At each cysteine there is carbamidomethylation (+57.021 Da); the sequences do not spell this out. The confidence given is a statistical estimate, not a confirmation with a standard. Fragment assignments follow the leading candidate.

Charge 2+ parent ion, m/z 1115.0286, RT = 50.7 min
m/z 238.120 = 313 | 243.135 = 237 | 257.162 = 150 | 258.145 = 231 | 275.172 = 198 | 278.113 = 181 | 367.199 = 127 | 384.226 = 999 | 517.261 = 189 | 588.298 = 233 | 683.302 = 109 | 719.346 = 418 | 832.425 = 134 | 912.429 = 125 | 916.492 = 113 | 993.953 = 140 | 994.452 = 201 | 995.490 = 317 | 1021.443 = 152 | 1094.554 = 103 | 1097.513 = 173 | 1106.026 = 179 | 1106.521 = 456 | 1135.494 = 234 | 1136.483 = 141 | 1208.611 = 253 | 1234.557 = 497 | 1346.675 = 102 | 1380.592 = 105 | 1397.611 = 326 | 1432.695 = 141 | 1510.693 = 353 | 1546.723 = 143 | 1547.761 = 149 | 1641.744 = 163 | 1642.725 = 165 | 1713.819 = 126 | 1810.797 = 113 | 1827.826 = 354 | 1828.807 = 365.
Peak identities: none
Proposed peptides: unassigned
Neutral mass: 2228.043 Da

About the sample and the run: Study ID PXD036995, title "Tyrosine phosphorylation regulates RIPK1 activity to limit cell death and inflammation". The specimen is from Homo sapiens. Sample conditions: strain: HEK293T; material: cells; genotype: overexpression of Flag-tagged human RIPK1; treatment: anti-Flag pull-down of Flag-RIPK1; extract: anti-Flag immunoprecipitate, in-gel tryptic digest. Protease for the digest: trypsin. Setup: Orbitrap Fusion, HCD.